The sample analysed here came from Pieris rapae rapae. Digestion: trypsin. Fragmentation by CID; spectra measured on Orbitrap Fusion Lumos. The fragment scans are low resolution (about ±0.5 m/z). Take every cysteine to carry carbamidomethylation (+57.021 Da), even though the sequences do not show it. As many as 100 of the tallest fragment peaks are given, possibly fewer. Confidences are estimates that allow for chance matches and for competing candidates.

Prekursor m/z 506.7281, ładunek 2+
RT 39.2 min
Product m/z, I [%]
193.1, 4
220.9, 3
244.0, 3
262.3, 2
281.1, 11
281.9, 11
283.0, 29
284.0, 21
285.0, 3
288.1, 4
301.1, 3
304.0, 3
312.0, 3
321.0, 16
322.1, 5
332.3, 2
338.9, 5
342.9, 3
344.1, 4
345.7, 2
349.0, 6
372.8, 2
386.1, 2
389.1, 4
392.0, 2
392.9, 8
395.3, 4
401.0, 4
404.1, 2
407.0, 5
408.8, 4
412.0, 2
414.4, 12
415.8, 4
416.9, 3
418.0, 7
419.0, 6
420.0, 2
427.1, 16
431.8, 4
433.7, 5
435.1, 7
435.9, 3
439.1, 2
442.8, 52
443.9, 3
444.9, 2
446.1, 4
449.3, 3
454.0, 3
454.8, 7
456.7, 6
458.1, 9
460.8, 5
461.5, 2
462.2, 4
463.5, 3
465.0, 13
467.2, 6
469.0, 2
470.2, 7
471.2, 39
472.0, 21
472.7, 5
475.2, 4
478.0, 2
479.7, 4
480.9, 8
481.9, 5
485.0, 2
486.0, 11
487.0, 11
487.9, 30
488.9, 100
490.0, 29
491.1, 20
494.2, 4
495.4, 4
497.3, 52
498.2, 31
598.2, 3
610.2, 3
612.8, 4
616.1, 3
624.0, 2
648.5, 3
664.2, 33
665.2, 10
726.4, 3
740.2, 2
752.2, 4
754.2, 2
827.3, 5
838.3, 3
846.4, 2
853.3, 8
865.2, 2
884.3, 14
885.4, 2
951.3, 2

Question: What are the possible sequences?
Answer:
1. GAGYCDTIR - 0.99

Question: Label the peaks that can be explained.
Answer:
m/z 442.8: y7^2
m/z 497.3: prec-18^2
m/z 664.2: y5
m/z 884.3: y7
m/z 414.4: y6^2
m/z 665.2: y5 iso1
m/z 288.1: y2
m/z 838.3: b8
m/z 885.4: y7 iso1